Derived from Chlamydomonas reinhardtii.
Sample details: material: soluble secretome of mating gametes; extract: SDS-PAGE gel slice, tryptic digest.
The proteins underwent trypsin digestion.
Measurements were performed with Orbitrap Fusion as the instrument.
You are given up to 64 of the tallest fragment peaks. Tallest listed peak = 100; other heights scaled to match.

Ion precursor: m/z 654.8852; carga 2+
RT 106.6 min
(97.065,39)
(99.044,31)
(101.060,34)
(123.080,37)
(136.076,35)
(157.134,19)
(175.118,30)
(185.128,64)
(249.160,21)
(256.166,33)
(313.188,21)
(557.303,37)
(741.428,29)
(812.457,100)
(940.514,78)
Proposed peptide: LAALQAALGLPDR
Probability: 99%
Mods: none | Monoisotopic mass: 1307.7561 Da | Mass error: -0.2 ppm | Backbone bonds with an ion: 7 of 12 | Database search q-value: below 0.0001 | Organism: Chlamydomonas reinhardtii | Stretches of unproven order: L1-A2, A7-L8, G9-D12
Assigned peaks:
(97.065,39) <none>
(99.044,31) <none>
(101.060,34) <none>
(123.080,37) <none>
(136.076,35) <none>
(157.134,19) <a(2)>
(175.118,30) <y(1)>
(185.128,64) <b(2)>
(249.160,21) <none>
(256.166,33) <b(3)>
(313.188,21) <internal-ALQ>
(557.303,37) <y(5)>
(741.428,29) <y(7)>
(812.457,100) <y(8)>
(940.514,78) <y(9)>